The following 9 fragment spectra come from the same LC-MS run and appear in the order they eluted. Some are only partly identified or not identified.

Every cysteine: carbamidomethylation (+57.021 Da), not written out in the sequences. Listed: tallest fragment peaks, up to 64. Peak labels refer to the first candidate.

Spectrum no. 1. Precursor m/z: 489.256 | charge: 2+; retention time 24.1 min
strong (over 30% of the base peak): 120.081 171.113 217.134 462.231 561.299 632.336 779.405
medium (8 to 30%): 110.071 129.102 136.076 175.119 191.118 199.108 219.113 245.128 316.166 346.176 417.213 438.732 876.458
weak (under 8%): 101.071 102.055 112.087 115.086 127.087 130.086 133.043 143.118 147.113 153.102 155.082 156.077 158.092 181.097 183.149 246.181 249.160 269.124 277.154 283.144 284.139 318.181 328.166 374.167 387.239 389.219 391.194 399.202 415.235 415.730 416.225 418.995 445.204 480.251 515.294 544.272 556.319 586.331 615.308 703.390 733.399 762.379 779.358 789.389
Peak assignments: 175.119 (y1 +R), 391.194 (y3 +S[+27.9949]T), 462.231 (y4 +A), 561.299 (y5 +V), 632.336 (y6 +A), 779.405 (y7 +F), 876.458 (y8 +P), 438.732 (y8^2), 199.108 (b2 +TP), 346.176 (b3 +F), 417.213 (b4 +A), 158.092 (y1-NH3), 374.167 (y3-NH3), 445.204 (y4-NH3), 544.272 (y5-NH3), 615.308 (y6-NH3), 762.379 (y7-NH3), 181.097 (b2-H2O), 328.166 (b3-H2O), 399.202 (b4-H2O), 171.113 (a2), 318.181 (a3), 389.219 (a4), 480.251 (prec-H2O^2), 191.118 (internal FA-CO), 217.134 (internal PF-CO), 219.113 (internal FA), 245.128 (internal PF), 316.166 (internal PFA), 415.235 (internal PFAV), 112.087 (imm(R-NH3)), 120.081 (imm(F))
Candidates, best first:
- TPFAVAS[+27.9949]TR: toss-up, 55%
- TPFAVAST[+27.9949]R: long shot, 35%
The doubt is over which residue is modified.

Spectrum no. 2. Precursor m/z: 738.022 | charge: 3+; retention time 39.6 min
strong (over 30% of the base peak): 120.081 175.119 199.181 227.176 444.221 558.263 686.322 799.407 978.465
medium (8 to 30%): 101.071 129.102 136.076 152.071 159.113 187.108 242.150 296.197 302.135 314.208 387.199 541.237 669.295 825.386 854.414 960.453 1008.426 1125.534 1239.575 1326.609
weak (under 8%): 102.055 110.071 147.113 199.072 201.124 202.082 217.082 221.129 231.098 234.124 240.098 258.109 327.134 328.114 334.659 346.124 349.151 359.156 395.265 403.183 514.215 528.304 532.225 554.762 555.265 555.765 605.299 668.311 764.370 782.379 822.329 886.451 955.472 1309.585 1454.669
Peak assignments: none
Candidates, best first: unknown

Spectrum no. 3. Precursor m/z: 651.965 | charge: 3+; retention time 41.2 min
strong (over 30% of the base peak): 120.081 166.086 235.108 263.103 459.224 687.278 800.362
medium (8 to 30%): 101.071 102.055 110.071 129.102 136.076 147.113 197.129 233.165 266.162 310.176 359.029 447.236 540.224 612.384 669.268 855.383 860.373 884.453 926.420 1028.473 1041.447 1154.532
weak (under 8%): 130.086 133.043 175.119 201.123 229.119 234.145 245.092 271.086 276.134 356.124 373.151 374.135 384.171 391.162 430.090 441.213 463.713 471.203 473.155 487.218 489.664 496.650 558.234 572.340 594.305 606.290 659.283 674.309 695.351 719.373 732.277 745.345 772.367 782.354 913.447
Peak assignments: 310.176 (y2 +KY), 447.236 (y3 +H), 594.305 (y4 +F), 695.351 (y5 +T), 855.383 (y6 +C), 926.420 (y7 +A), 463.713 (y7^2), 1041.447 (y8 +D), 1154.532 (y9 +L), 558.234 (b5), 687.278 (b6 +E), 800.362 (b7 +L), 913.447 (b8 +L), 1028.473 (b9 +D), 271.086 (b2-H2O), 384.171 (b3-H2O), 471.203 (b4-H2O), 540.224 (b5-H2O), 669.268 (b6-H2O), 782.354 (b7-H2O), 101.071 (a1), 659.283 (a6), 772.367 (a7), 201.123 (internal LS), 229.119 (internal LD), 266.162 (internal HK), 102.055 (imm(E)), 110.071 (imm(H)), 120.081 (imm(F)), 133.043 (imm(C(cam))), 136.076 (imm(Y))
Candidates, best first:
- QCLSS[-18.0106]ELLDACTFHKY: toss-up, 45%
- QCLS[-18.0106]SELLDACTFHKY: long shot, 35%
- QCLSSE[-18.0106]LLDACTFHKY: long shot, 5%
- none of these: long shot, 15%
The doubt is over which residue is modified.

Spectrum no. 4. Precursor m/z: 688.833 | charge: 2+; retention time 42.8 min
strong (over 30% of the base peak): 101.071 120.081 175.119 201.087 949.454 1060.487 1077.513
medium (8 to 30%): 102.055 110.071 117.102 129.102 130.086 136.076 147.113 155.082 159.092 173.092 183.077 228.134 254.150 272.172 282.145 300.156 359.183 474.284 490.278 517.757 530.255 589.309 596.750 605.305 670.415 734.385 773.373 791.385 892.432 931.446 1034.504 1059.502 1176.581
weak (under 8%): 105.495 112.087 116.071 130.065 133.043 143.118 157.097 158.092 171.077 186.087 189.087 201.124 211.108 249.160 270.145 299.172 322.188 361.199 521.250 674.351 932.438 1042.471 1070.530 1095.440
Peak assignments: 175.119 (y1 +R), 361.199 (y2 +W), 474.284 (y3 +L), 589.309 (y4 +D), 791.385 (y5 +W[+15.9949]), 892.432 (y6 +T), 949.454 (y7 +G), 1077.513 (y8 +Q), 1176.581 (y9 +V), 201.087 (b2 +EA), 300.156 (b3 +V), 158.092 (y1-NH3), 773.373 (y5-H2O), 931.446 (y7-H2O), 1059.502 (y8-H2O), 1060.487 (y8-NH3), 530.255 (y8-H2O^2), 183.077 (b2-H2O), 282.145 (b3-H2O), 102.055 (a1), 173.092 (a2), 186.087 (internal QG), 228.134 (internal VQ), 299.172 (internal AVQ), 101.071 (imm(Q)), 112.087 (imm(R-NH3)), 159.092 (imm(W))
Candidates, best first:
- EAVQGTW[+15.9949]DLWR: toss-up, 50%
- EAVQGTWDLW[+15.9949]R: long shot, 15%
- none of these: long shot, 35%
The doubt is over which residue is modified.

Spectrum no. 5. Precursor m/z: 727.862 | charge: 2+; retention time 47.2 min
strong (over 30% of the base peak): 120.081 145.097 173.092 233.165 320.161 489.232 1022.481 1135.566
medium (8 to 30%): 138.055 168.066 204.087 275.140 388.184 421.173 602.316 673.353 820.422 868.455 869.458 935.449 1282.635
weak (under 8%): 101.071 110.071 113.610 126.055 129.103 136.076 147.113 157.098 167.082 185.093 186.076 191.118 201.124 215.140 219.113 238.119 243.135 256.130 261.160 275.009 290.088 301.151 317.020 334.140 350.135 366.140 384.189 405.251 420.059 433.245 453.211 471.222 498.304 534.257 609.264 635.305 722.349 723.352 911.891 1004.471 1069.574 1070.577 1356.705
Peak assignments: 147.113 (y1 +K), 301.151 (y3 +D[-18.0106]G), 388.184 (y4 +S), 489.232 (y5 +T), 602.316 (y6 +I), 673.353 (y7 +A), 820.422 (y8 +F), 935.449 (y9 +D), 1022.481 (y10 +S), 1135.566 (y11 +I), 1282.635 (y12 +F), 173.092 (b2 +TA), 320.161 (b3 +F), 433.245 (b4 +I), 635.305 (b6 +SD), 129.103 (y1-H2O), 471.222 (y5-H2O), 1004.471 (y10-H2O), 145.097 (a2), 405.251 (a4), 191.118 (internal AF-CO), 201.124 (internal IS), 215.140 (internal IT), 219.113 (internal AF), 233.165 (internal FI-CO), 261.160 (internal FI), 334.140 (internal DFA), 350.135 (internal SDF), 421.173 (internal SDFA), 120.081 (imm(F))
Candidates, best first:
- TAFISDFAITSD[-18.0106]GK: likely, 80%
- TAFISDFAITS[-18.0106]DGK: long shot, 5%
- none of these: long shot, 15%
The doubt is over which residue is modified.

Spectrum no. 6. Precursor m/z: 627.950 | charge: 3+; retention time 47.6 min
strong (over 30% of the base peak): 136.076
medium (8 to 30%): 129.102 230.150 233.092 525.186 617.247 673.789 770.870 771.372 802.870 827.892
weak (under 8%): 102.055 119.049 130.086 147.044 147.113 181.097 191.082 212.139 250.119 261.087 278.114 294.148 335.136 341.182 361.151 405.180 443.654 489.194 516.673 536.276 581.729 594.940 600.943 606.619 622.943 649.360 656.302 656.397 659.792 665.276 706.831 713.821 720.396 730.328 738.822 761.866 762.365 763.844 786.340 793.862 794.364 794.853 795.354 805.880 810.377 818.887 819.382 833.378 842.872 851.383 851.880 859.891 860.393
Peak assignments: 147.113 (y1 +K), 294.148 (y2 +M[+15.9949]), 536.276 (y4 +IE), 649.360 (y5 +L), 720.396 (y6 +A), 802.870 (y14^2), 859.891 (y15^2 +N), 278.114 (b2 +YN), 335.136 (b3 +G), 129.102 (y1-H2O), 130.086 (y1-NH3), 230.150 (y2-CH4SO), 405.180 (y3-H2O), 656.397 (y6-CH4SO), 730.328 (y12-NH3^2), 770.870 (y14-CH4SO^2), 793.862 (y14-H2O^2), 794.364 (y14-NH3^2), 827.892 (y15-CH4SO^2), 851.383 (y15-NH3^2), 261.087 (b2-NH3), 250.119 (a2), 606.619 (prec-CH4SO^3), 102.055 (imm(E)), 136.076 (imm(Y)), 771.372 (y14-CH4SO^2+i), 851.880 (y15-NH3^2+i), 860.393 (y15^2+i)
Candidates, best first:
- YNGATFQNDIALIEM[+15.9949]K and a calcium ion in place of two protons (+37.947 Da), position not fixed by the fragments: very likely, 90%

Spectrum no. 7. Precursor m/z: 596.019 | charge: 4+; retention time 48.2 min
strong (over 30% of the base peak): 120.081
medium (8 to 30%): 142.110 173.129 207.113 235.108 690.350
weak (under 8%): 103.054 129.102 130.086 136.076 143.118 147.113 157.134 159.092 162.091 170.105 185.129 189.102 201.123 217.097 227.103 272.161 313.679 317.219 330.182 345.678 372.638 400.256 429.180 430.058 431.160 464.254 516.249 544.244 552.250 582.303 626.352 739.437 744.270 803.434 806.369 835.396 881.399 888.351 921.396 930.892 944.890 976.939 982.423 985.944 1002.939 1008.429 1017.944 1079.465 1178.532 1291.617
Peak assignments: 147.113 (y1 +K), 317.219 (y3 +GI), 464.254 (y4 +M[+15.9949]), 690.350 (y6 +PE), 345.678 (y6^2), 803.434 (y7 +L), 235.108 (b2 +FS), 129.102 (y1-H2O), 130.086 (y1-NH3), 400.256 (y4-CH4SO), 626.352 (y6-CH4SO), 313.679 (y6-CH4SO^2), 739.437 (y7-CH4SO), 1008.429 (y17-H2O^2), 217.097 (b2-H2O), 330.182 (b3-H2O), 207.113 (a2), 157.134 (internal IA-CO), 173.129 (internal SI-CO), 185.129 (internal IA), 201.123 (internal SI), 227.103 (internal PE), 272.161 (internal SIA), 431.160 (internal PEM[+15.9949]G), 544.244 (internal PEM[+15.9949]GI), 120.081 (imm(F)), 136.076 (imm(Y))
Candidates, best first:
- FSIASDYRLEEDVLPEM[+15.9949]GIK, carrying an iron(III) ion in place of three protons (+52.911 Da) at an undetermined site: toss-up, 40%
- none of these: toss-up, 60%

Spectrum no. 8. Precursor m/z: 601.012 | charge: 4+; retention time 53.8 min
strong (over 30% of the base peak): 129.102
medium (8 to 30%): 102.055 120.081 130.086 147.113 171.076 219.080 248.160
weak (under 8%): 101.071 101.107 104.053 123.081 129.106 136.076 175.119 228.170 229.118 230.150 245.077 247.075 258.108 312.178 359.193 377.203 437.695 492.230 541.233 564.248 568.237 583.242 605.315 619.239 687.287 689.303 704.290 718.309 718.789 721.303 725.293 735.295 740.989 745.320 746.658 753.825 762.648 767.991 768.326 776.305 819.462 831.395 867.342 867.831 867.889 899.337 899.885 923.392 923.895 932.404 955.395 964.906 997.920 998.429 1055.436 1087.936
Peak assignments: 147.113 (y1 +K), 248.160 (y2 +T), 377.203 (y3 +E), 492.230 (y4 +D), 605.315 (y5 +I), 899.885 (y14^2), 767.991 (y18^3), 228.170 (b2 +VK), 718.309 (b6), 831.395 (b7 +L), 129.102 (y1-H2O), 130.086 (y1-NH3), 230.150 (y2-H2O), 359.193 (y3-H2O), 101.071 (imm(Q)), 101.107 (imm(K)), 102.055 (imm(E)), 104.053 (imm(M)), 120.081 (imm(F)), 136.076 (imm(Y)), 768.326 (y18^3+i)
Candidates, best first:
- VKDMEDLENVFYQM[+15.9949]IDETK with a calcium ion in place of two protons (+37.947 Da) (unlocalised): very likely, 90%

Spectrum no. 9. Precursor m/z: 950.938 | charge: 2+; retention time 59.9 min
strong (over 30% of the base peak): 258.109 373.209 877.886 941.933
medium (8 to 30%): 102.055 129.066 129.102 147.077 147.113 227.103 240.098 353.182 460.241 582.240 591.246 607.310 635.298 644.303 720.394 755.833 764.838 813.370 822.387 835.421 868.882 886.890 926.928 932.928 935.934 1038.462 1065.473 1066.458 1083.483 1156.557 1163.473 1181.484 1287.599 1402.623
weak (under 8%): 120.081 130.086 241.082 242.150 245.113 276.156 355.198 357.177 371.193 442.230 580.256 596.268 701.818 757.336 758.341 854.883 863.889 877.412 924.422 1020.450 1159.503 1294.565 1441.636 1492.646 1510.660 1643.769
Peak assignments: none
Candidates, best first: unidentified

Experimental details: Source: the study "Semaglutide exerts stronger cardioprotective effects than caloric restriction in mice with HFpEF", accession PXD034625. The sample analysed here came from Mus musculus. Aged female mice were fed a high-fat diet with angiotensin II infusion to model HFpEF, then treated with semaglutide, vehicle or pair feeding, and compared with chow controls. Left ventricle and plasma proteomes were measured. Experimental condition: material: blood plasma. Cleavage enzyme: trypsin. Frag. method: HCD.